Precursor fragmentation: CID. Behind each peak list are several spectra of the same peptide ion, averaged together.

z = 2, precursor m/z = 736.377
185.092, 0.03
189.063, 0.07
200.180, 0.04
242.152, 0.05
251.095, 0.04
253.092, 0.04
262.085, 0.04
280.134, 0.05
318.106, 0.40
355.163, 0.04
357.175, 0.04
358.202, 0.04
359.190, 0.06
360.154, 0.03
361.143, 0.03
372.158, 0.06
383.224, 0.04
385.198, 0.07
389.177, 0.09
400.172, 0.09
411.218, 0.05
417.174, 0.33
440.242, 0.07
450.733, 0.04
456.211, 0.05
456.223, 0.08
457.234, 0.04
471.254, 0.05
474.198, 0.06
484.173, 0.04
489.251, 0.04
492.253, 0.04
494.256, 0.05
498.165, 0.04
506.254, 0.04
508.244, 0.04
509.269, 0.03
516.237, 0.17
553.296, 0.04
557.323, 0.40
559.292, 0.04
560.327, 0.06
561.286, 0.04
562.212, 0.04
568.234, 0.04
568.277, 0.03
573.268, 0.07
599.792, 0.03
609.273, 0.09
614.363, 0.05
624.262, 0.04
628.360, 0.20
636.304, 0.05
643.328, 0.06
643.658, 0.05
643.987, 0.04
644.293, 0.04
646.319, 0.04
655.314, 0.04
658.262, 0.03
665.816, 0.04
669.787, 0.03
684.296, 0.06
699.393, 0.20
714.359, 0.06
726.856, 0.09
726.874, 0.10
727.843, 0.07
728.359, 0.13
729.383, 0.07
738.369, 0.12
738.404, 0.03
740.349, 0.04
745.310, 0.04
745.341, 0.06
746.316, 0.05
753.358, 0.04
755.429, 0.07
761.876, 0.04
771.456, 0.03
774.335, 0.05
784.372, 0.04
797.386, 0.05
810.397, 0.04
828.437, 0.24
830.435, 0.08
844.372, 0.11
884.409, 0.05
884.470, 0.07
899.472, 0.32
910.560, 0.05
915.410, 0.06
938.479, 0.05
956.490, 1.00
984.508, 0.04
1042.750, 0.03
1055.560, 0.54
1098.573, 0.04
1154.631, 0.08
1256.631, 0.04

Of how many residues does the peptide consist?
Peptide length = 15 residues.

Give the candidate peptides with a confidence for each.
GMEVVGAEAAPAEIK (0.99)

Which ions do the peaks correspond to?
- y10, 956.49
- y11, 1055.56
- y5, 557.32
- b3, 318.11
- b4, 417.17
- y9, 899.47
- y8, 828.44
- y7, 699.39
- y6, 628.36
- b5, 516.24
- b9, 844.37
- a4, 389.18
- y12, 1154.63
- internal-EVVG, 385.20
- b2, 189.06
- precursor-NH3(2+), 727.84
- b6, 573.27
- b10, 915.41
- y10-H2O, 938.48
- internal-PAEI, 411.22
- b7, 644.29
- internal-VGAE, 357.18
- internal-MEV, 360.15

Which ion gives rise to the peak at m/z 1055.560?
Peak at m/z 1055.560, assigned y11: the last 11 residues (VGAEAAPAEIK), charge 1+.

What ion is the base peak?
Peak at m/z 956.490, assigned y10: the last 10 residues (GAEAAPAEIK), charge 1+.

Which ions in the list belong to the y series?
y5, y6, y7, y8, y9, y10, y11 and y12.